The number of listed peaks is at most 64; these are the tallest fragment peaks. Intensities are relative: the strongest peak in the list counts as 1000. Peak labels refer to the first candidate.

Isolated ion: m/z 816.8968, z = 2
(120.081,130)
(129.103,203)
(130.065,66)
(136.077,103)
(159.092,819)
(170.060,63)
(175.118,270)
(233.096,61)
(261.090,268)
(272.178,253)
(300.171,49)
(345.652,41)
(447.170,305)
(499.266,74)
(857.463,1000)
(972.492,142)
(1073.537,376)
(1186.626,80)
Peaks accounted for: [(175.12, "y1"), (857.46, "y8"), (972.49, "y9"), (1073.54, "y10"), (1186.63, "y11"), (261.09, "b2"), (447.17, "b3"), (233.10, "a2"), (272.18, "WI-CO internal"), (300.17, "WI internal"), (159.09, "Imm-W")]
Candidate sequences: {"MEWITDPSAGAWLR": "high"}
Modified residues: none | Molecular formula: C74H109N19O21S | Monoisotopic mass: 1631.7766 Da | Precursor error: +1.5 ppm | Matched intensity: 84% | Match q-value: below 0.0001

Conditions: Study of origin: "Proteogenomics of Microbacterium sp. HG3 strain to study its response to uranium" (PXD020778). Derived from Microbacterium sp. The sample: strain: HG3. Proteolysis: trypsin. The mass spectrometer used for acquisition was Q Exactive HF.